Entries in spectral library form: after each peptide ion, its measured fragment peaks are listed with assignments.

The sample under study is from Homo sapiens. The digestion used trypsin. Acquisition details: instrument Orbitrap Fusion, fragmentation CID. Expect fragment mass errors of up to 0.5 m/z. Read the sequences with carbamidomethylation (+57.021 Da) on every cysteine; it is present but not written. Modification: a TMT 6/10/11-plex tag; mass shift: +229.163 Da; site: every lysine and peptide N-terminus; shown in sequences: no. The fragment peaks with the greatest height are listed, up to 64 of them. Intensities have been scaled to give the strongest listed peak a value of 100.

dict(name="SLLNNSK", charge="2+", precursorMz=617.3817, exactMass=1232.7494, productMz=[230.2, 289.3, 317.2, 318.2, 376.2, 402.4, 430.3, 431.2, 463.3, 515.3, 542.1, 543.4, 560.4, 570.8, 577.4, 581.6, 586.0, 588.1, 589.6, 590.9, 594.4, 596.3, 597.1, 598.2, 599.4, 600.1, 601.2, 602.2, 603.0, 605.3, 606.7, 608.6, 609.4, 610.1, 657.4, 658.4, 659.6, 674.4, 678.1, 689.8, 691.4, 692.5, 697.0, 731.4, 771.4, 772.3, 804.5, 805.5, 858.5, 876.6, 877.5, 917.6, 918.7, 1004.6, 1005.5, 1058.5, 1059.6, 1060.5, 1061.5, 1075.7, 1076.6, 1077.6, 1078.7, 1079.7], rel_int=[37, 7, 27, 6, 16, 9, 36, 10, 18, 9, 5, 35, 7, 6, 13, 10, 10, 6, 6, 17, 18, 20, 5, 8, 11, 11, 6, 7, 5, 6, 15, 100, 48, 7, 13, 8, 6, 11, 7, 6, 55, 11, 6, 6, 12, 6, 36, 11, 6, 6, 6, 19, 5, 18, 12, 5, 5, 5, 5, 27, 52, 42, 30, 20], assignment=["", "a1", "b1", "", "y1", "a2", "b2", "b2 M+1", "y2", "a3", "", "b3", "y3-NH3", "", "y3", "", "", "", "", "", "", "", "", "", "", "", "", "", "", "", "", "parent-H2O 2+", "", "", "b4", "b4 M+1", "", "y4-NH3", "", "", "y4", "y4 M+1", "", "", "b5", "b5 M+1", "y5", "y5 M+1", "b6", "", "", "y6", "y6 M+1", "", "", "", "", "", "", "", "", "", "", ""])
Probability: 99%

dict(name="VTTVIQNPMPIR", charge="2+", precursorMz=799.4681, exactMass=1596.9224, productMz=[230.2, 301.3, 329.2, 368.2, 385.3, 386.3, 430.2, 487.3, 513.4, 531.3, 541.7, 586.5, 596.4, 602.4, 612.4, 613.4, 614.4, 630.4, 631.3, 655.0, 656.1, 710.4, 727.4, 728.4, 743.5, 760.5, 768.4, 769.2, 777.6, 778.4, 781.5, 783.8, 790.6, 791.4, 838.5, 855.5, 856.4, 871.6, 890.3, 941.4, 957.7, 968.6, 969.6, 985.6, 986.6, 1067.6, 1068.7, 1086.8, 1168.7, 1169.7, 1196.6, 1213.7, 1214.7, 1225.7, 1269.7, 1270.7, 1368.8, 1369.9, 1423.8, 1439.9, 1440.9, 1441.8, 1442.9, 1443.9], rel_int=[10, 17, 32, 19, 8, 10, 15, 8, 4, 23, 9, 7, 4, 5, 14, 31, 5, 51, 8, 4, 10, 10, 20, 4, 22, 7, 6, 5, 39, 16, 11, 5, 23, 10, 6, 25, 5, 29, 4, 5, 4, 59, 11, 43, 9, 20, 8, 6, 27, 5, 6, 18, 6, 5, 100, 26, 18, 5, 6, 12, 30, 22, 22, 10], assignment=["", "a1", "b1", "y3-NH3", "y3", "", "b2", "", "b3-H2O", "b3", "", "", "y5-NH3", "a4", "b4-H2O", "y5", "y5 M+1", "b4", "b4 M+1", "", "", "y6-NH3", "y6", "y6 M+1", "b5", "", "", "", "", "", "", "", "parent-H2O 2+", "", "y7-NH3", "y7", "y7 M+1", "b6", "", "", "a7", "y8", "y8 M+1", "b7", "b7 M+1", "y9", "y9 M+1", "", "y10", "y10 M+1", "b9-NH3", "b9", "b9 M+1", "", "y11", "y11 M+1", "", "", "b11", "", "", "", "", ""])
Probability: 99%

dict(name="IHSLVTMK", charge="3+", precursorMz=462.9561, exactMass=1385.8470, productMz=[230.2, 275.3, 284.5, 304.8, 326.9, 331.8, 340.8, 345.2, 350.7, 354.2, 355.5, 375.5, 376.4, 377.2, 378.0, 381.6, 387.4, 388.2, 390.3, 424.4, 427.1, 428.7, 431.8, 432.5, 440.8, 441.9, 443.2, 444.5, 445.2, 446.7, 447.9, 451.3, 452.4, 453.8, 457.0, 457.9, 480.3, 489.4, 491.3, 497.4, 506.4, 507.4, 508.5, 531.8, 535.5, 537.7, 538.5, 564.1, 567.4, 579.0, 607.0, 608.4, 609.4, 614.6, 615.6, 616.6, 617.5, 680.5, 681.5, 707.5, 708.4, 767.5, 779.6, 780.5], rel_int=[7, 8, 9, 10, 18, 29, 56, 5, 7, 5, 7, 6, 73, 11, 5, 6, 15, 7, 78, 6, 5, 13, 48, 12, 41, 13, 10, 7, 8, 100, 9, 13, 8, 24, 66, 6, 6, 7, 8, 13, 9, 38, 12, 11, 6, 30, 9, 8, 7, 6, 5, 66, 12, 16, 16, 18, 6, 16, 5, 22, 6, 6, 11, 5], assignment=["", "", "b3 2+", "y3 2+", "", "b4-H2O 2+", "b4 2+", "", "", "y4 2+", "", "", "y1", "y1 M+1", "", "", "", "", "b5 2+", "", "", "", "b6-H2O 2+", "", "b6 2+", "", "", "", "", "", "", "", "", "", "parent-H2O 3+", "", "b2", "", "", "b7-H2O 2+", "b7 2+", "y2", "y2 M+1", "", "", "", "", "", "b3", "", "", "y3", "y3 M+1", "", "", "", "", "b4", "b4 M+1", "y4", "y4 M+1", "", "b5", "b5 M+1"])
Probability: 99%